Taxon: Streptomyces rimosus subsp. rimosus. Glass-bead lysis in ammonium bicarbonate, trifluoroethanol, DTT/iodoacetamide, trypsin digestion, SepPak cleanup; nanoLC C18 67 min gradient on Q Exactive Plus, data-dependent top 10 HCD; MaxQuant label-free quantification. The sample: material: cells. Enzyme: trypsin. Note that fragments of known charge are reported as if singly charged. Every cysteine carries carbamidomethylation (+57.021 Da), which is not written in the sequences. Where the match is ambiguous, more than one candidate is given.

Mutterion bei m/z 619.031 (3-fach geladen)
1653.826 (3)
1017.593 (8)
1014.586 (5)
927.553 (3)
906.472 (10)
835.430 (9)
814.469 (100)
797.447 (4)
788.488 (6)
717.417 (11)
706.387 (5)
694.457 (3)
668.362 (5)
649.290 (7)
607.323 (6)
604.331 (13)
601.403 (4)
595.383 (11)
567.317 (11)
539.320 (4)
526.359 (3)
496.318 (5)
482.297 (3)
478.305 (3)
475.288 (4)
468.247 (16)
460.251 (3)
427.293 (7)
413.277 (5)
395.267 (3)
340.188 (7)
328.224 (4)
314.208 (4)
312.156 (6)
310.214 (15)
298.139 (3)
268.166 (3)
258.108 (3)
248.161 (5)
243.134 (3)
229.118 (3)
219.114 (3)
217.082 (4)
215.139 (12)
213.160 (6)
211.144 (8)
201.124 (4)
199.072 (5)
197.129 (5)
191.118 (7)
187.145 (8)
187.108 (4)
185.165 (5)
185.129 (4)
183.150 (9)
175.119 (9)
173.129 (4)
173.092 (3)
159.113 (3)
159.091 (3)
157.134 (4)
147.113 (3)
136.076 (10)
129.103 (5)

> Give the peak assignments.
  129.103 y1-H2O
  147.113 y1
  159.113 VS-CO internal
  173.129 SL-CO internal
  183.150 LP-CO internal
  185.165 IV-CO internal
  187.108 VS internal
  187.145 a2
  197.129 b2-H2O
  199.072 ES-H2O internal
  201.124 SL internal
  211.144 LP internal
  213.160 IV internal
  215.139 b2
  217.082 ES internal
  229.118 VE internal
  243.134 LE internal
  248.161 y2
  258.108 EQ internal
  310.214 b3-H2O
  314.208 TIV internal
  328.224 b3
  340.188 PLE internal
  413.277 TIVV internal
  427.293 b4
  468.247 PLEQ internal
  475.288 y4
  526.359 b5
  567.317 PLEQV internal
  595.383 b6-H2O
  604.331 y5
  668.362 PLEQVT internal
  694.457 b7-H2O
  706.387 y13-NH3++
  717.417 y6
  797.447 y7-NH3
  814.469 y7
  927.553 y8
  1014.586 y9

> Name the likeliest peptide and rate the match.
ITIVVSVESLPLEQVTK - 0.99

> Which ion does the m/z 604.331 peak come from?
At m/z 604.331 the ion is y5, which denotes the last 5 residues (EQVTK), charge 1+.

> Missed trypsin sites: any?
Count: 0.

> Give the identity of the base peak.
The signal at m/z 814.469 is annotated y7: the last 7 residues (PLEQVTK), charge 1+.

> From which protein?
Acetolactate synthase small subunit (ilvH, A0ABY3YXL2), residues 47 to 63.